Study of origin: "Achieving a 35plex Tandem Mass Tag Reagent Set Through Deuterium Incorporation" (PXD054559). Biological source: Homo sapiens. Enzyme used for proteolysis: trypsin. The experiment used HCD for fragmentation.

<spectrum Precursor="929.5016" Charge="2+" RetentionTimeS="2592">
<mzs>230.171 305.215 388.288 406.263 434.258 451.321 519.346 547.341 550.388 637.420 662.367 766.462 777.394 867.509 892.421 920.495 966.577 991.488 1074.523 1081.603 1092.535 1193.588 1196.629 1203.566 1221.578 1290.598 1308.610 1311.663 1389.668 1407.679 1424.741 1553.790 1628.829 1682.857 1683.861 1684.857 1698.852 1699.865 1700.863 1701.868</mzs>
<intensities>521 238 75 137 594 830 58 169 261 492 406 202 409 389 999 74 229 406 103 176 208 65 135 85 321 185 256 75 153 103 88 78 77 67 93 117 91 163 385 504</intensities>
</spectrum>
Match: (+304.21)-ELDDDVTESVK(+304.21) (prob. 0.99)
Mass error: +1.2 ppm | Intensity explained: 78% | Backbone bonds with an ion: 10 of 10 | From protein: Sodium-dependent neutral amino acid transporter B(0)AT2 (SLC6A15, Q9H2J7) | Taxon: Homo sapiens | Measured neutral mass: 1856.989 Da
Assigned peaks: 451.32 -> y1, 550.39 -> y2, 637.42 -> y3, 766.46 -> y4, 867.51 -> y5, 966.58 -> y6, 1081.60 -> y7, 1196.63 -> y8, 1311.66 -> y9, 1424.74 -> y10, 434.26 -> b1, 547.34 -> b2, 662.37 -> b3, 777.39 -> b4, 892.42 -> b5, 991.49 -> b6, 1092.54 -> b7, 1221.58 -> b8, 1308.61 -> b9, 1407.68 -> b10, 1074.52 -> b7-H2O, 1203.57 -> b8-H2O, 1290.60 -> b9-H2O, 1389.67 -> b10-H2O, 406.26 -> a1, 519.35 -> a2, 1193.59 -> a8, 920.50 -> precursor-H2O²⁺, 305.22 -> whole tag